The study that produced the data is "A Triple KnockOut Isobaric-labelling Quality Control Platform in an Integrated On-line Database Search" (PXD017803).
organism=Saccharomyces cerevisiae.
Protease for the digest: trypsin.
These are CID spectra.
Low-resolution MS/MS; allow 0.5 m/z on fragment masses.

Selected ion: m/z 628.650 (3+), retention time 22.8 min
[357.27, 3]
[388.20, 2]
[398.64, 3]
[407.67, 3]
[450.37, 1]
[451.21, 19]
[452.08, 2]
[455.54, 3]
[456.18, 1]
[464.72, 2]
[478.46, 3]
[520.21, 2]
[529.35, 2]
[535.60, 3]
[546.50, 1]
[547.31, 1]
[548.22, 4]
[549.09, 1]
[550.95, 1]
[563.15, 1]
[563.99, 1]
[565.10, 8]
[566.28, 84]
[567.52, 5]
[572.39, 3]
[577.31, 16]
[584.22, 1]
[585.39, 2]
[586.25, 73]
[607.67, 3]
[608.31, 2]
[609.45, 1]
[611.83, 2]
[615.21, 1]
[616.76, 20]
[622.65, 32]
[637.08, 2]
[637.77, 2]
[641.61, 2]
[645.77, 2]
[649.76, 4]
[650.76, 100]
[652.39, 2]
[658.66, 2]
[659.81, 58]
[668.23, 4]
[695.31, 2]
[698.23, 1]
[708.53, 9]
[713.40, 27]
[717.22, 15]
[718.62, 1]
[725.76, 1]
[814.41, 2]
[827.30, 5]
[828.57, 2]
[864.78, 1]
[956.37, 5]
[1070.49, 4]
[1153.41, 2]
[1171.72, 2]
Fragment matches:
  357.27 y3++
  407.67 y4++
  451.21 y1
  452.08 y1 M+1
  464.72 y5++
  535.60 b6++
  548.22 y2-H2O
  549.09 y2-H2O M+1
  566.28 y2
  577.31 b7-H2O++
  586.25 b7++
  622.65 parent-H2O+++
  650.76 b8-H2O++
  659.81 b8++
  695.31 y3-H2O
  708.53 b9-H2O++
  713.40 y3
  717.22 b9++
  814.41 y4
  827.30 b4
  956.37 b5
  1070.49 b6
Call: [iTRAQ8plex]-MDFEENTFDK[iTRAQ8plex]
Estimated confidence: 0.99
Other candidates: none close
Mods: an iTRAQ 8-plex tag on the N-terminus and an iTRAQ 8-plex tag on K10
Elemental formula: C69[13C]14H126N18[15N]2O27S
Calculated monoisotopic mass: 1882.9232 Da
Explained intensity: 82%
Cleavages seen: 6 of 9
Protein match: Sterol 24-C-methyltransferase ERG6 (ERG6, P25087)
Location: 181-190
Precursor neutral mass: 1882.928 Da
Order not fixed by the main ion series: M1-E4